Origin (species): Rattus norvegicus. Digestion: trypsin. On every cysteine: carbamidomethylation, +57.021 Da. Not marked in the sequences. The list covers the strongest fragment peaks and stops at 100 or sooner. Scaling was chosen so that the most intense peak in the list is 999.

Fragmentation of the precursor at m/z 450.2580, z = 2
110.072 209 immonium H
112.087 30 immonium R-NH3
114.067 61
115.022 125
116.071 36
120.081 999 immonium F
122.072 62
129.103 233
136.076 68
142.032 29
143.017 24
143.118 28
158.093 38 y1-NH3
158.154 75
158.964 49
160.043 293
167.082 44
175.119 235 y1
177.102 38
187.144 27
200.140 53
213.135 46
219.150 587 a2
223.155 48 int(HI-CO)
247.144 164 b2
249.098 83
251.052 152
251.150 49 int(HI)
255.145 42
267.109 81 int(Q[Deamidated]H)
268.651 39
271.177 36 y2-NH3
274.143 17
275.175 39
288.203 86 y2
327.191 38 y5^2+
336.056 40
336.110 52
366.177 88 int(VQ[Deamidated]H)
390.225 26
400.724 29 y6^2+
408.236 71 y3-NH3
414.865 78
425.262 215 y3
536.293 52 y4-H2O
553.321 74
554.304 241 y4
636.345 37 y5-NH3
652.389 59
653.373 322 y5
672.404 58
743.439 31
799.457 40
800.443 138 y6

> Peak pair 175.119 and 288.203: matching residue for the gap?
Observed difference: 113.084. Matching residue: leucine or isoleucine (L/I). Residue mass: 113.084.

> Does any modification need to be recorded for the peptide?
Yes (deamidation on Q4).

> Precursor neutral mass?
Applying (m/z − 1.00728) × 2 yields 898.501 Da.

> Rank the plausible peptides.
VFVQ[Deamidated]HIR (98%)

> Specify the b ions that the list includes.
b2.